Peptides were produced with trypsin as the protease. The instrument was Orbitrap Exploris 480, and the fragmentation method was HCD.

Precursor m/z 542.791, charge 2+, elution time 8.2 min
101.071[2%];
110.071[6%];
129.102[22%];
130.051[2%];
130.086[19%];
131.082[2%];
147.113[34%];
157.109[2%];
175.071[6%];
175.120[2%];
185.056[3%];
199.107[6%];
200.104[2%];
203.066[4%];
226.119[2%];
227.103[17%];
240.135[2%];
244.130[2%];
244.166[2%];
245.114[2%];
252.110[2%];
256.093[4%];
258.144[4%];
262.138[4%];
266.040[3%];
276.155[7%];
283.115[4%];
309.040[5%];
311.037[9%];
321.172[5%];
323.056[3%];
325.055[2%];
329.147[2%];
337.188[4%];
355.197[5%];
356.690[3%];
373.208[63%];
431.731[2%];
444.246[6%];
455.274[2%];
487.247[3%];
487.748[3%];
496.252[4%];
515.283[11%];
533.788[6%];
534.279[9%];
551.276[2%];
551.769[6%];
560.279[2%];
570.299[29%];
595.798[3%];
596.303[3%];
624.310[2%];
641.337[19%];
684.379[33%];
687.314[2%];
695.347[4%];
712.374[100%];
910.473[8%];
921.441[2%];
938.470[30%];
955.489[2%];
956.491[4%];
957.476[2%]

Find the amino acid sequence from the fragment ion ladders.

Converting the precursor at m/z 542.791 (2+) to neutral mass gives 1083.567 Da.

y series, C-terminal residue first, counted from water plus a proton (19.018):
y1 147.113: +128.095 = K
y2 276.155: +129.042 = E
y3 373.208: +97.053 = P
y4 444.246: +71.038 = A
y5 515.283: +71.037 = A
The last y ion falls 569.29 short of MH+, which corresponds to a gap, left open

Start at 1.007 (a proton) and follow the b series from the N-terminus:
b? 455.274: +454.267 = a gap, left open
b? 570.299: +115.025 = D
b? 641.337: +71.038 = A
b? 712.374: +71.037 = A
b? 938.470: +226.096 = maybe E + P; order not shown
Step from the last b ion to MH+ less water: 128.09 = K

From these steps alone: <454.267>DAAPEK.

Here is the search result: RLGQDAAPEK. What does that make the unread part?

- RLGQ: calculated 454.265, observed 454.267
Whole peptide: calculated 1083.567 Da, measured 1083.567.

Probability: 99%
Assigned peaks: imm Q at 101.071 | y1-H2O at 129.102 | y1-NH3 at 130.086 | y1 at 147.113 | internal PE-CO at 199.107 | internal PE at 227.103 | internal AAP at 240.135 | y5 2+ at 258.144 | y2 at 276.155 | b6 2+ at 321.172 | y3-H2O at 355.197 | b7 2+ at 356.690 | y3 at 373.208 | y4 at 444.246 | b4 at 455.274 | y5 at 515.283 | precursor-H2O 2+ at 533.788 | precursor-NH3 2+ at 534.279 | b5 at 570.299 | b6-NH3 at 624.310 | b6 at 641.337 | a7 at 684.379 | b7-NH3 at 695.347 | b7 at 712.374 | a9 at 910.473 | b9-NH3 at 921.441 | b9 at 938.470